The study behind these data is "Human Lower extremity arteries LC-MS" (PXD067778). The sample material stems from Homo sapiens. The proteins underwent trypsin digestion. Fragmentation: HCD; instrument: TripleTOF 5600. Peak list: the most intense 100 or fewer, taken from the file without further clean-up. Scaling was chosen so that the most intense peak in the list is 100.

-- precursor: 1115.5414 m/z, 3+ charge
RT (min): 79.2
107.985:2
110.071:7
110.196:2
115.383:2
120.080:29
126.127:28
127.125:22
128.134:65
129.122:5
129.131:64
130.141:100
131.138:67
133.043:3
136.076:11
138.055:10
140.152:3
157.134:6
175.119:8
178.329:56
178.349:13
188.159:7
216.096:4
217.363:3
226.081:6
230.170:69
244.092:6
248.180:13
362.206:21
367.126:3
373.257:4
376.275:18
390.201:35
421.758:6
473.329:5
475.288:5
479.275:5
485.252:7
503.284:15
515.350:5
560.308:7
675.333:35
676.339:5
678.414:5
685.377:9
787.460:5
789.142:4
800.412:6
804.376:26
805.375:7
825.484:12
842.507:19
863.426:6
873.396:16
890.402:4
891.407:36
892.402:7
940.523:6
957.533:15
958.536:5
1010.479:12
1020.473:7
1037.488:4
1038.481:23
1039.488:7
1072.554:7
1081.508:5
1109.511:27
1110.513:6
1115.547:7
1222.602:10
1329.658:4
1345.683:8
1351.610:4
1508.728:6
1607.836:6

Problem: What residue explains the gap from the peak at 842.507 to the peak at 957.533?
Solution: That is a gap of 115.026, so it matches aspartate (D) (residue mass 115.027).

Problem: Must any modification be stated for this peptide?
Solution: Yes. Modification(s): a TMT 6/10/11-plex tag on the N-terminus, carbamidomethylation on C1, carbamidomethylation on C17 and a TMT 6/10/11-plex tag on K24.

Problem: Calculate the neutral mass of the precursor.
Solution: Neutral mass: 3343.602 Da; formula: (m/z − 1.00728) × 3.

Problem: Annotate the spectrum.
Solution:
| m/z | ion |
|---|---|
| 120.080 | Imm-F |
| 126.127 | reporter ion |
| 127.125 | reporter ion |
| 128.134 | reporter ion |
| 129.131 | reporter ion |
| 130.141 | reporter ion |
| 131.138 | reporter ion |
| 133.043 | Imm-C(cam) |
| 136.076 | Imm-Y |
| 216.096 | SQ internal |
| 226.081 | NE-H2O internal |
| 230.170 | cleaved tag |
| 244.092 | NE internal |
| 362.206 | a1 |
| 376.275 | y1 |
| 390.201 | b1 |
| 421.758 | y4 2+ |
| 475.288 | a2 |
| 479.275 | y5 2+ |
| 503.284 | b2 |
| 515.350 | y2-NH3 |
| 560.308 | b3 |
| 675.333 | b4 |
| 676.339 | b4 isotope |
| 678.414 | y3-NH3 |
| 804.376 | b5 |
| 805.375 | b5 isotope |
| 825.484 | y4-NH3 |
| 842.507 | y4 |
| 873.396 | b6-H2O |
| 891.407 | b6 |
| 957.533 | y5 |
| 958.536 | y5 isotope |
| 1010.479 | a7 |
| 1020.473 | b7-H2O |
| 1038.481 | b7 |
| 1039.488 | b7 isotope |
| 1072.554 | y6 |
| 1109.511 | b8 |
| 1110.513 | b8 isotope |
| 1222.602 | b9 |
| 1345.683 | y8 |
| 1508.728 | y9 |

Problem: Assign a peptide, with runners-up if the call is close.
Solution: (+229.16)-C(+57.02)IGDESFALGSQNEVYC(+57.02)LDDFYRK(+229.16)
Confidence: near certain

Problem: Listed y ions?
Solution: y1, y4, y5, y6, y8 and y9.